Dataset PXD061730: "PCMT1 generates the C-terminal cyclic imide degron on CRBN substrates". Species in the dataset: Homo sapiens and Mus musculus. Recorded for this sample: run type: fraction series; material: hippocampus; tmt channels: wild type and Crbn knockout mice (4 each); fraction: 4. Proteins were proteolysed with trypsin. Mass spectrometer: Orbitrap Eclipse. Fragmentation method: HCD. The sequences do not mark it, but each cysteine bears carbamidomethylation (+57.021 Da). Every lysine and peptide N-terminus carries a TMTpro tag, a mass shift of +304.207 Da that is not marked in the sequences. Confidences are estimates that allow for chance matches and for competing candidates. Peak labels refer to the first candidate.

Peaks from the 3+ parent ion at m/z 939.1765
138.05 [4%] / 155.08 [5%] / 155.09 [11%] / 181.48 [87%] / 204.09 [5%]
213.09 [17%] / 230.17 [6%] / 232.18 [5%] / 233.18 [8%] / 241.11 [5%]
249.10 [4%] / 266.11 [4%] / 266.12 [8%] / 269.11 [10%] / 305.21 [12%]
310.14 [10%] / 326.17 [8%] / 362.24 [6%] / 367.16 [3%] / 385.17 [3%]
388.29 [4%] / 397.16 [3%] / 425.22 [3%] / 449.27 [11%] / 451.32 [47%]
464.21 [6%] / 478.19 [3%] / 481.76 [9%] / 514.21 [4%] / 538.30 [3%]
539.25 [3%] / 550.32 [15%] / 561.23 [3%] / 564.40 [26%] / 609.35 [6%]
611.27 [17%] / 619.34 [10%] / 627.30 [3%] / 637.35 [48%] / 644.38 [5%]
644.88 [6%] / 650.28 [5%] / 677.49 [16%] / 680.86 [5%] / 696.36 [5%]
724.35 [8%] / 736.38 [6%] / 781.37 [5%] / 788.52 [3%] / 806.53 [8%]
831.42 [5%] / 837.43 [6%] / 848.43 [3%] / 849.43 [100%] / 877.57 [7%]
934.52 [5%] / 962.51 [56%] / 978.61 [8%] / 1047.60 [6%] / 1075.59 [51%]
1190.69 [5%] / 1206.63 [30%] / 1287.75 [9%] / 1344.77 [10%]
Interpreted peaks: 451.32 [y1 +K] | 564.40 [y2 +I] | 677.49 [y3 +I] | 806.53 [y4 +E] | 877.57 [y5 +A] | 978.61 [y6 +T] | 1190.69 [y8 +PD] | 1287.75 [y9 +P] | 644.38 [y9^2+] | 1344.77 [y10 +G] | 362.24 [b1 +G] | 449.27 [b2 +S] | 550.32 [b3 +T] | 637.35 [b4 +S] | 849.43 [b6 +PD] | 962.51 [b7 +L] | 1075.59 [b8 +L] | 1206.63 [b9 +M] | 736.38 [b11^2+ +HQ] | 788.52 [y4-H2O] | 619.34 [b4-H2O] | 831.42 [b6-H2O] | 609.35 [a4] | 934.52 [a7] | 1047.60 [a8] | 155.08 [int GP] | 213.09 [int PD] | 241.11 [int MH-CO] | 266.12 [int HQ] | 269.11 [int MH] | 310.14 [int PPD] | 326.17 [int PDL] | 367.16 [int GPPD] | 385.17 [int PDTA] | 397.16 [int MHQ] | 514.21 [int PDTAE] | 611.27 [int PPDTAE] | 627.30 [int PDTAEI] | 305.21 [whole tag] | 644.88 [y9^2+ isotope]
Candidates:
#1 GSTSPDLLMHQGPPDTAEIIK 0.99
Modified residues: only the fixed ones; Theoretical neutral mass: 2814.5083 Da; Error: -0.2 ppm; Share of listed intensity explained: 75%; Measured neutral mass: 2814.508 Da